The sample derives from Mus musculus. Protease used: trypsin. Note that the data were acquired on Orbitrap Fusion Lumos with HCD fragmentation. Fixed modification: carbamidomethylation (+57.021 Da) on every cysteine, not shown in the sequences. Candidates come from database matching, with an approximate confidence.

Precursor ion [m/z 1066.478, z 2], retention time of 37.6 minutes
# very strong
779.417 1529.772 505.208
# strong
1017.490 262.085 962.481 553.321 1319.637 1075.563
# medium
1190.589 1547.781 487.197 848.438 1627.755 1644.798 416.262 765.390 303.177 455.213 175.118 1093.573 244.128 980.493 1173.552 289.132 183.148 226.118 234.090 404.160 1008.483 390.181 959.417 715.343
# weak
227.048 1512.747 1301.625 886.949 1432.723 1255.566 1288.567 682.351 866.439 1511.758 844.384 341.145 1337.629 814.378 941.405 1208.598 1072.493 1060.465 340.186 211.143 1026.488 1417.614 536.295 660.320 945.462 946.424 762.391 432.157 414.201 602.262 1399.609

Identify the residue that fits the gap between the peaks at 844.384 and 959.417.
Gap of 115.033 observed, consistent with residue mass 115.027 for aspartate (D).

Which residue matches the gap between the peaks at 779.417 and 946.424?
For a gap of 167.007, the match is serine (S) with phosphorylation, with residue mass 166.998.

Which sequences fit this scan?
TCKDPIEDINS[Phospho]PEHIQR
Estimated confidence: 0.99
Also possible: n/a

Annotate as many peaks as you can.
y1 = 175.12; y2 = 303.18; y3 = 416.26; y4 = 553.32; y6 = 779.42; y7 = 946.42; y8 = 1060.47; y9 = 1173.55; y10 = 1288.57; y11 = 1417.61; y13 = 1627.76; y13^2+ = 814.38; b2 = 262.09; b3 = 390.18; b4 = 505.21; b5 = 602.26; b6 = 715.34; b7 = 844.38; b8 = 959.42; b9 = 1072.49; y4-NH3 = 536.30; y6-NH3 = 762.39; y7-H3PO4 = 848.44; y8-H3PO4 = 962.48; y9-H3PO4 = 1075.56; y10-H3PO4 = 1190.59; y11-H3PO4 = 1319.64; y11-H2O = 1399.61; y11-H3PO4^2+ = 660.32; y12-H3PO4 = 1432.72; y13-H3PO4 = 1529.77; y13-H3PO4^2+ = 765.39; y14-H3PO4 = 1644.80; y15-H3PO4^2+ = 886.95; b4-H2O = 487.20; b8-H2O = 941.41; b11-H3PO4 = 1255.57; a2 = 234.09; precursor-H3PO4^2+ = 1017.49; internal PI-CO = 183.15; internal PI = 211.14; internal KD = 244.13; internal CK = 289.13; internal PIE = 340.19; internal CKD = 404.16; internal DPIE = 455.21

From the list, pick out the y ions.
y1, y2, y3, y4, y6, y7, y8, y9, y10, y11 and y13.

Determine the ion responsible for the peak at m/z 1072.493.
m/z 1072.493 corresponds to b9, i.e. the first 9 residues (TCKDPIEDI), charge 1+.

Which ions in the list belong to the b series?
b2, b3, b4, b5, b6, b7, b8 and b9.